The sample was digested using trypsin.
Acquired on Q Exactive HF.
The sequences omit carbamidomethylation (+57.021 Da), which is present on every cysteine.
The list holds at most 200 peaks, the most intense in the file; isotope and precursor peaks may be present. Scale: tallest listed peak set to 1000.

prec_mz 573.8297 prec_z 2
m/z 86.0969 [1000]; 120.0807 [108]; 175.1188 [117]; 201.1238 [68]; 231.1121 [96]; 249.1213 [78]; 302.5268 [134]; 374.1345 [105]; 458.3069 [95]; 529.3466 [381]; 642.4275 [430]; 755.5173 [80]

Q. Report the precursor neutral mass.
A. Using (m/z − 1.00728) × 2, the mass is 1145.645 Da.

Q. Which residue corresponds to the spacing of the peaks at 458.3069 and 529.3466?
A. Between the peaks lies a gap of 71.0397, matching alanine (A), for which the residue mass is 71.0371.

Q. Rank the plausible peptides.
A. {"EFDIIAVLAR": 0.99}

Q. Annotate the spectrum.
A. 86.0969 -> Imm-L/I, 642.4275 -> y6, 529.3466 -> y5, 175.1188 -> y1, 120.0807 -> Imm-F, 374.1345 -> b3-H2O, 458.3069 -> y4, 755.5173 -> y7, 249.1213 -> a2

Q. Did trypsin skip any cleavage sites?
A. Missed cleavages: none.

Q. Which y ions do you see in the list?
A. y1, y4, y5, y6 and y7.

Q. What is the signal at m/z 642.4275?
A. Assignment for m/z 642.4275: y6, i.e. the last 6 residues (IAVLAR), charge 1+.

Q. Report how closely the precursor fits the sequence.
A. The calculated m/z is 573.8295, so the error is +0.3 ppm.